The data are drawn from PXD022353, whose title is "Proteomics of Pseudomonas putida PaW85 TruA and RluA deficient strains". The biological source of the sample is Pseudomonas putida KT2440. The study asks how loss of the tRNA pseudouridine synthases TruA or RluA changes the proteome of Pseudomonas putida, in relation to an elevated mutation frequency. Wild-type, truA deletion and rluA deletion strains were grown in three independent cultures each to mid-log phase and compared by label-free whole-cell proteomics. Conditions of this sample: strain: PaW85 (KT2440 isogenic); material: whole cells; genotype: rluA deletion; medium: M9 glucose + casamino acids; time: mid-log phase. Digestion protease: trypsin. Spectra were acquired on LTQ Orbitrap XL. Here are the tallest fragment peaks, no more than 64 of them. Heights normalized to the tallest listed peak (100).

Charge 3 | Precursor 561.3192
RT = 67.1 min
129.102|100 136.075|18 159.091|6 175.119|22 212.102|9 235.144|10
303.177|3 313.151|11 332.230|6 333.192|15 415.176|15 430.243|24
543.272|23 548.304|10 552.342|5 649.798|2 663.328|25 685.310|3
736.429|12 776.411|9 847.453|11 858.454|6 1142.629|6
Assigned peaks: 129.102 -> y1-H2O | 313.151 -> internal-PNT | 332.230 -> y3 | 548.304 -> y5 | 663.328 -> y6 | 736.429 -> b7 | 776.411 -> y7 | 847.453 -> y8 | 1142.629 -> y11
Peptide call: VKPNTPVVAIDTDGKK (fairly confident, 90%)
Formula: C74H128N20O24; Calculated monoisotopic mass: 1680.9410 Da; Source protein: Large ribosomal subunit assembly factor BipA (typA, A0AAD0LBC2); Location: 231-246; Neutral mass: 1680.936 Da; Order not shown by the fragments: V1-T5, P6-V7, T12-D13, G14-K16